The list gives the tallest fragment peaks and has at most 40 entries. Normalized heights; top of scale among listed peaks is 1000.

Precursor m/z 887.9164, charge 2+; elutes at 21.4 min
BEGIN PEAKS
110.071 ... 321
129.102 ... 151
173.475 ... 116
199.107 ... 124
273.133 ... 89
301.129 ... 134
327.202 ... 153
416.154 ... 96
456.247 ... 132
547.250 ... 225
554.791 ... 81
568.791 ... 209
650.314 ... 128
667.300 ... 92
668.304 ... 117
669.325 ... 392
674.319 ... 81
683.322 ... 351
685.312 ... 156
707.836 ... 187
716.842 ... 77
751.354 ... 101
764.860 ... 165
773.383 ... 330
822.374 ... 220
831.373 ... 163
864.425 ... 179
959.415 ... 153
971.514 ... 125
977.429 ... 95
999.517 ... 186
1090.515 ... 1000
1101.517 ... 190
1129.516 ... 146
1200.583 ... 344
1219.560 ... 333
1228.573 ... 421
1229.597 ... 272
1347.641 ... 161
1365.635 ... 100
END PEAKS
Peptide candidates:
- GGDPTKEPEPVVHYDI + a sodium ion in place of a proton (+21.982 Da) (site open) (fairly confident, 90%)
Protein's organism: Mus musculus | Observed mass: 1773.818 Da
What each peak is: [(110.071, "imm. H"), (199.107, "internal-PT"), (273.133, "internal-HY-CO"), (301.129, "internal-HY"), (327.202, "internal-PTK"), (416.154, "internal-HYD"), (456.247, "internal-PTKE"), (547.250, "y4"), (667.300, "b7-H2O"), (674.319, "y11++"), (683.322, "b13++"), (685.312, "b7"), (764.860, "b14++"), (773.383, "y13++"), (822.374, "b15++"), (1090.515, "y9"), (1101.517, "a11"), (1129.516, "b11"), (1200.583, "a12"), (1219.560, "y10"), (1228.573, "b12"), (1347.641, "y11"), (1365.635, "b13")]

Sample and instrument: Organism(s): Mus musculus. Conditions of this sample: material: liver tissue; health: normal tissue. The protein sample was treated with trypsin for digestion. Mass spectrometer Orbitrap Fusion, fragmentation HCD.